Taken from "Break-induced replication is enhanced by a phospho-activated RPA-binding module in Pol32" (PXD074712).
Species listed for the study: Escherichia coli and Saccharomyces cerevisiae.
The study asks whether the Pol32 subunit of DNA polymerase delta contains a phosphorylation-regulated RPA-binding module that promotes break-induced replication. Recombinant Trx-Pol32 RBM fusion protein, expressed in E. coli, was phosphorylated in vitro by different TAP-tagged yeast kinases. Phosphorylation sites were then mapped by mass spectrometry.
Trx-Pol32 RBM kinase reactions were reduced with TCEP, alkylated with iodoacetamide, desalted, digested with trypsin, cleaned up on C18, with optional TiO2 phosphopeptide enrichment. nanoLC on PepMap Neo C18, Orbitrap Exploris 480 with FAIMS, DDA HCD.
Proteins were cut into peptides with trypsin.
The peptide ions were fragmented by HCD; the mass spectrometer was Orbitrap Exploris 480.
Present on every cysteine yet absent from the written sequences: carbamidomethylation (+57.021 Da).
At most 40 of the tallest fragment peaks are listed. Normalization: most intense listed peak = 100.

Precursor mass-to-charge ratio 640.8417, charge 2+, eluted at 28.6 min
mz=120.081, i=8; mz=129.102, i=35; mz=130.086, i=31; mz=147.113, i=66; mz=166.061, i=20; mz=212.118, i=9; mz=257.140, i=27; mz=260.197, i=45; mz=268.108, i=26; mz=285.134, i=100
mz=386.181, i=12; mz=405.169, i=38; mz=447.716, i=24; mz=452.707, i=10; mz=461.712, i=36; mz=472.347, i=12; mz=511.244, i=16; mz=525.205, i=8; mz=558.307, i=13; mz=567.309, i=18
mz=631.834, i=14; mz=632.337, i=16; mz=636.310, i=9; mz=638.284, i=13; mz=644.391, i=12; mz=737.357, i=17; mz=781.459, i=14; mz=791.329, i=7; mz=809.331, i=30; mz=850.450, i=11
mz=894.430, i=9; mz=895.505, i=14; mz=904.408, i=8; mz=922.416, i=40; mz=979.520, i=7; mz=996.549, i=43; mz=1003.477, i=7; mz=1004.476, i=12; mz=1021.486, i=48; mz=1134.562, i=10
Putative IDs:
1) FHTNHGDIVIK	99%
Modified residues: none
Chemical formula: C58H89N17O16
Precursor mass error: +1.2 ppm
Share of listed intensity explained: 82%
Protein match: Peptidyl-prolyl cis-trans isomerase B (ppiB, P23869)
Observed mass: 1279.669 Da
Assigned peaks:
mz=120.081, i=8, ion=imm(F); mz=129.102, i=35, ion=y1-H2O; mz=130.086, i=31, ion=y1-NH3; mz=147.113, i=66, ion=y1; mz=166.061, i=20, ion=?; mz=212.118, i=9, ion=?; mz=257.140, i=27, ion=a2; mz=260.197, i=45, ion=y2; mz=268.108, i=26, ion=?; mz=285.134, i=100, ion=b2
mz=386.181, i=12, ion=b3; mz=405.169, i=38, ion=b7++; mz=447.716, i=24, ion=?; mz=452.707, i=10, ion=b8-H2O++; mz=461.712, i=36, ion=b8++; mz=472.347, i=12, ion=y4; mz=511.244, i=16, ion=b9++; mz=525.205, i=8, ion=?; mz=558.307, i=13, ion=y10-H2O++; mz=567.309, i=18, ion=y10++
mz=631.834, i=14, ion=precursor-H2O++; mz=632.337, i=16, ion=precursor-H2O++ 13C; mz=636.310, i=9, ion=?; mz=638.284, i=13, ion=?; mz=644.391, i=12, ion=y6; mz=737.357, i=17, ion=?; mz=781.459, i=14, ion=y7; mz=791.329, i=7, ion=b7-H2O; mz=809.331, i=30, ion=b7; mz=850.450, i=11, ion=?
mz=894.430, i=9, ion=?; mz=895.505, i=14, ion=y8; mz=904.408, i=8, ion=b8-H2O; mz=922.416, i=40, ion=b8; mz=979.520, i=7, ion=y9-NH3; mz=996.549, i=43, ion=y9; mz=1003.477, i=7, ion=b9-H2O; mz=1004.476, i=12, ion=?; mz=1021.486, i=48, ion=b9; mz=1134.562, i=10, ion=b10